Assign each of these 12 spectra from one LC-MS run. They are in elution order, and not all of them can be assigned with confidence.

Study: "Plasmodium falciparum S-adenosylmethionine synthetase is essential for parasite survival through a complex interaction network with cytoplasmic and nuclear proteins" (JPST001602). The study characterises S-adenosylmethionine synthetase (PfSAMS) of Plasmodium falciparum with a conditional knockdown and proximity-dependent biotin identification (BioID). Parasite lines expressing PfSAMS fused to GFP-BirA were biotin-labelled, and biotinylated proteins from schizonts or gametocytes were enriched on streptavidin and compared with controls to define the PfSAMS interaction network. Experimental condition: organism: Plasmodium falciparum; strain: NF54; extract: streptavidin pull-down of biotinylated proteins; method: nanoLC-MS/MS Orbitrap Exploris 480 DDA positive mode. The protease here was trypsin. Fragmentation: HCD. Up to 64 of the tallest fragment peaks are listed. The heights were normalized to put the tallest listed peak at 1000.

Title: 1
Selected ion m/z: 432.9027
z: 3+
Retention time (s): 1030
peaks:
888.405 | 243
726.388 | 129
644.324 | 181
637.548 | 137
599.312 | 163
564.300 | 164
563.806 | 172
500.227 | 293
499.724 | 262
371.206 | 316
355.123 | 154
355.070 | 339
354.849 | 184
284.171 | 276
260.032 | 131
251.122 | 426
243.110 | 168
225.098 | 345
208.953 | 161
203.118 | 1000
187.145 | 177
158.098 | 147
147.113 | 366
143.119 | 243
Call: no reliable match

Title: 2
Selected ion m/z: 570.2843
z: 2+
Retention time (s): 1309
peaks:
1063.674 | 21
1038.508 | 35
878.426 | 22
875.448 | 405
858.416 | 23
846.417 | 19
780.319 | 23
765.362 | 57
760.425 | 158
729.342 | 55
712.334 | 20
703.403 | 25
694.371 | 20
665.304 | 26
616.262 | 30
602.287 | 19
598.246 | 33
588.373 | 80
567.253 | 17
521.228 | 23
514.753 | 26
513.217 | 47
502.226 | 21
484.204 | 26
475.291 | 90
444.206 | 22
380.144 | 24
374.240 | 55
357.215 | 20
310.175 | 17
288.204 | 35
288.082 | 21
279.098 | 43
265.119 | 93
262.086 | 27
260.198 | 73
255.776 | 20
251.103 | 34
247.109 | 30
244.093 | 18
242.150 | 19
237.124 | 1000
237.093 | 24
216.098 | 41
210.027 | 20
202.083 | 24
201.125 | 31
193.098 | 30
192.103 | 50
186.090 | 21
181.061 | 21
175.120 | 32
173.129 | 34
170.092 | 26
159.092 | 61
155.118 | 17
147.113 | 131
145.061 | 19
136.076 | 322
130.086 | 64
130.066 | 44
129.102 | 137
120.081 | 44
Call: TYDTDNLGIK
Reliability: leaning, 80%
Other contenders: none
Assigned peaks: 129.102: y1-H2O; 130.086: y1-NH3; 136.076: imm(Y); 147.113: y1; 237.124: a2; 247.109: b2-H2O; 251.103: int(YD-CO); 260.198: y2; 265.119: b2; 279.098: int(YD); 380.144: b3; 760.425: y7; 858.416: y8-NH3; 875.448: y8; 1038.508: y9

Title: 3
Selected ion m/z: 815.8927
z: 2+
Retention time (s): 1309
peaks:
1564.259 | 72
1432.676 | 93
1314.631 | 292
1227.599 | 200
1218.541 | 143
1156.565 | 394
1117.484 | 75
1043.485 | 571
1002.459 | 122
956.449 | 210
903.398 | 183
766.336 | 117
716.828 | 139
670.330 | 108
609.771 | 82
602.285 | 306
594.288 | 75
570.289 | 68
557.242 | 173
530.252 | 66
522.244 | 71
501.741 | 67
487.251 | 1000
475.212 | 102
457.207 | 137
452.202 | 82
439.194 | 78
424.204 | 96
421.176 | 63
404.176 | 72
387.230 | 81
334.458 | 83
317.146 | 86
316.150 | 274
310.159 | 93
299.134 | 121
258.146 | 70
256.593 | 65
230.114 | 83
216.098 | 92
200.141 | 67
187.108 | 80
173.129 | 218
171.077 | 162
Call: unknown

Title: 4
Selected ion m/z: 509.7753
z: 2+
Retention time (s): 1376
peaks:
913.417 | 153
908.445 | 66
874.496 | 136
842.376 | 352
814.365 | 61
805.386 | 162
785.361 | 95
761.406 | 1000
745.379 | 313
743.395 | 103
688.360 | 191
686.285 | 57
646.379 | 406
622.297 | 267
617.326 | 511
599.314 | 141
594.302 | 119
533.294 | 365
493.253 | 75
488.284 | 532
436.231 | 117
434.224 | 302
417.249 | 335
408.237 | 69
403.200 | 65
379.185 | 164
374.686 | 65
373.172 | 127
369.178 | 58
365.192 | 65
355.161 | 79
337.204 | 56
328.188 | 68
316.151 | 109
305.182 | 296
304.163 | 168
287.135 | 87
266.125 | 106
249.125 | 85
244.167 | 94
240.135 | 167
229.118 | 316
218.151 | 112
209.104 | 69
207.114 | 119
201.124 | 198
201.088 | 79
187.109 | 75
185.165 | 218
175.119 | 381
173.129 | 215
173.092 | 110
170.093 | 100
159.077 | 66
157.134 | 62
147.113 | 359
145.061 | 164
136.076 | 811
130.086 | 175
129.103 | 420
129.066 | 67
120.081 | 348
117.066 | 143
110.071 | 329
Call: GSIDIVESAK
Reliability: fairly confident, 90%
Other contenders: none
Mass error: +1.8 ppm
Backbone bonds with an ion: 8 of 9
Order not shown by the fragments: G1-S2
Assigned peaks: 117.066: a2; 129.103: y1-H2O; 130.086: y1-NH3; 145.061: b2; 147.113: y1; 201.124: y2-NH3; 218.151: y2; 240.135: b3-H2O; 305.182: y3; 316.151: int(SID); 328.188: int(DIV); 355.161: b4-H2O; 373.172: b4; 434.224: y4; 533.294: y5; 646.379: y6; 743.395: y7-H2O; 761.406: y7; 874.496: y8

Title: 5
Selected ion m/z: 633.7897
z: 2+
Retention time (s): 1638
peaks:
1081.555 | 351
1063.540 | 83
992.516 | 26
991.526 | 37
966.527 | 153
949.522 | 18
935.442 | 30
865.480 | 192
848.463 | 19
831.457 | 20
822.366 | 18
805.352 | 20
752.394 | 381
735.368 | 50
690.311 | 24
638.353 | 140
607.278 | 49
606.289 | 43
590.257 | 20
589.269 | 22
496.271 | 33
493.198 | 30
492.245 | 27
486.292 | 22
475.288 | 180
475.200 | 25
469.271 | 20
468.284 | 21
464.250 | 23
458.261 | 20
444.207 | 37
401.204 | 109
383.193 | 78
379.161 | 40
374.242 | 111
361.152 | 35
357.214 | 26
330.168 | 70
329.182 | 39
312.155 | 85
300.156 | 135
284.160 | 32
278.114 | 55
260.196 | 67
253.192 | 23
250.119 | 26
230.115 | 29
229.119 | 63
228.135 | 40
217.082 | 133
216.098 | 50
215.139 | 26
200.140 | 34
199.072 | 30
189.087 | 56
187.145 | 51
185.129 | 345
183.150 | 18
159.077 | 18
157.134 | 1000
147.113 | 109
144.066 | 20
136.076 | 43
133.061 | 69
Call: unidentified

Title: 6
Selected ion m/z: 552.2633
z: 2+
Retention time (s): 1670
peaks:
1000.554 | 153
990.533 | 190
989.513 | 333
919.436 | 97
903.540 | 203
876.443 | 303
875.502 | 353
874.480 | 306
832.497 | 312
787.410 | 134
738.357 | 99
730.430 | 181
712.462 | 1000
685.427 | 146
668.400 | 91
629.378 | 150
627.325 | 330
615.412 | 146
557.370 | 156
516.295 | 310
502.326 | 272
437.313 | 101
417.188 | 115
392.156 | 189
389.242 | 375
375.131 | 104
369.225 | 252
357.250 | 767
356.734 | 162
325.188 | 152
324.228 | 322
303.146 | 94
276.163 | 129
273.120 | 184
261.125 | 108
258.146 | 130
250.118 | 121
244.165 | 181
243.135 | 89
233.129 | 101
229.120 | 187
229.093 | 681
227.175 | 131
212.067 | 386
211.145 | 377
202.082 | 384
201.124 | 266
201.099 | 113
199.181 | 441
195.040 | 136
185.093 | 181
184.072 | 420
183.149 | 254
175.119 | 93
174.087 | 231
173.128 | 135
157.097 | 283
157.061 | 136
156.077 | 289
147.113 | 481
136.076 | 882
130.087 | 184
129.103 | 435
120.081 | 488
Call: none found

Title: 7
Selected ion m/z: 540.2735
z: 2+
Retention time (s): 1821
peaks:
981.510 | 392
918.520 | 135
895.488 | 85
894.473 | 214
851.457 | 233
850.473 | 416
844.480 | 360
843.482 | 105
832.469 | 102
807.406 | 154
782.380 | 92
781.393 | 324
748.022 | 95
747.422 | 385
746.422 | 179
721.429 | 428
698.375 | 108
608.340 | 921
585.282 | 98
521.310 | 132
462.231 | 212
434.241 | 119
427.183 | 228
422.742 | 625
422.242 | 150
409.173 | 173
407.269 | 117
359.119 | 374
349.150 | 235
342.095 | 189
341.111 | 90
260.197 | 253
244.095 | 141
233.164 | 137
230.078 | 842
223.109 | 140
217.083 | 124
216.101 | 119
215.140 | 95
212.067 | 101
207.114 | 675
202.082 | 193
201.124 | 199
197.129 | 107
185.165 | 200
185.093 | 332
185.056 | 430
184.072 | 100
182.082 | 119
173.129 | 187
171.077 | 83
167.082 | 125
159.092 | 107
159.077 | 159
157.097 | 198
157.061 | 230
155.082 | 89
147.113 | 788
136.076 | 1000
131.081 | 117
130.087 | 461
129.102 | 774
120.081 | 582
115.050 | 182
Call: NEDIINFSK
Reliability: leaning, 75%
Other contenders: none
Assigned peaks: 120.081: imm(F); 129.102: y1-H2O; 130.087: y1-NH3; 147.113: y1; 216.101: a2; 244.095: b2; 341.111: b3-H2O; 342.095: b3-NH3; 349.150: int(NFS); 359.119: b3; 585.282: b5; 608.340: y5; 721.429: y6

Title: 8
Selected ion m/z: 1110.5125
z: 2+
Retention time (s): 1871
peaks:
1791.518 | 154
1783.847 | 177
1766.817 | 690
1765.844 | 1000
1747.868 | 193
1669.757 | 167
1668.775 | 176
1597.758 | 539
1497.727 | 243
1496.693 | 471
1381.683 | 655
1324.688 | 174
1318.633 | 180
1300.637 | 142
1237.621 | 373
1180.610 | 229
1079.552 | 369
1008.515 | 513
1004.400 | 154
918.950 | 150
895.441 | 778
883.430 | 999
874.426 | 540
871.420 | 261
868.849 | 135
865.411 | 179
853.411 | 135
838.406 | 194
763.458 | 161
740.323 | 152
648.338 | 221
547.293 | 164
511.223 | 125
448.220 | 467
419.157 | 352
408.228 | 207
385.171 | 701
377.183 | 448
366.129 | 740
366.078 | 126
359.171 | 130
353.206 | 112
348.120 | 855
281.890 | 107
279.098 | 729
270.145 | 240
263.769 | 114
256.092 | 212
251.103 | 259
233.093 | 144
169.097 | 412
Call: not identified

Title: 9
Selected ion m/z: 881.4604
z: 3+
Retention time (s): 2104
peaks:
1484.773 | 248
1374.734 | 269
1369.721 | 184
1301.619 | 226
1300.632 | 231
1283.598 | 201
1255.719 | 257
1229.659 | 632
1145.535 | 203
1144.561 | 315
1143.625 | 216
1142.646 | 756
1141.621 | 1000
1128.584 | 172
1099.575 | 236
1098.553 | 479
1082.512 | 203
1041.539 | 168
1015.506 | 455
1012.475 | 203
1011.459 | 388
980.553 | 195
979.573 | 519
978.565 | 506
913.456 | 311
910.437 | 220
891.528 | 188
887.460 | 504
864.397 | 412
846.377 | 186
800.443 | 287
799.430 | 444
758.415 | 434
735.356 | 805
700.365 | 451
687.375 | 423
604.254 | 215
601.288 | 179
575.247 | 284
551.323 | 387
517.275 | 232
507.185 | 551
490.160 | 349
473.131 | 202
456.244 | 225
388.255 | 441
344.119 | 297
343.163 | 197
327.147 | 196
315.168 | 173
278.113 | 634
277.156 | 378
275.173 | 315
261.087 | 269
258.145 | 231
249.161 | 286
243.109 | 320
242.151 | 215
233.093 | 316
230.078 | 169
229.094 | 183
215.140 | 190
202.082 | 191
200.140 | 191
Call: unknown
Seems to contain ions of: YNNDIYSNLLYLQK, 2+, precursor 880.95. Ions: 275.173: y2; 278.113: b2; 388.255: y3; 507.185: b4; 891.528: y7; 978.565: y8; 1141.621: y9

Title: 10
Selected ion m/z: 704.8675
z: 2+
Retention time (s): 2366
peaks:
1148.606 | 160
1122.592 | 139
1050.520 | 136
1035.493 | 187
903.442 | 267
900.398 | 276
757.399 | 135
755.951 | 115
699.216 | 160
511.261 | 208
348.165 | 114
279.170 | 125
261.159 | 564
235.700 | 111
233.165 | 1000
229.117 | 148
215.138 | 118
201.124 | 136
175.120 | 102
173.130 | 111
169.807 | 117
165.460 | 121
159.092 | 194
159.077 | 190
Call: no reliable match

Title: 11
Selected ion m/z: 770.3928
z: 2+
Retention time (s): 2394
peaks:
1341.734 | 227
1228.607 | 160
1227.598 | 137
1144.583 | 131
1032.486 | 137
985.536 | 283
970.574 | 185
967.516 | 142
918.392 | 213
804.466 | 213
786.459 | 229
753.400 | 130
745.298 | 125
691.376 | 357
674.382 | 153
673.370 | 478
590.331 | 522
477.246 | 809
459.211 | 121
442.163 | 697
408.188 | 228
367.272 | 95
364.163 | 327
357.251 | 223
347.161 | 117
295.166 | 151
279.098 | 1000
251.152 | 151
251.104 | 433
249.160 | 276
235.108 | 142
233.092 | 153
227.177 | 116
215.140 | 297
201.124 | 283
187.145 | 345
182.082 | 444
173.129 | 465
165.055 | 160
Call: no reliable match

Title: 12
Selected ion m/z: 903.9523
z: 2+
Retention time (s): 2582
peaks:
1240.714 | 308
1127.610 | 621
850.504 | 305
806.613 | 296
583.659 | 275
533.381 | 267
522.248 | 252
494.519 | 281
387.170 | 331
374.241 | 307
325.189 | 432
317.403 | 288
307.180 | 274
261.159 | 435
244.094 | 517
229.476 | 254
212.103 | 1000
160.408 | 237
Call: no peptide assigned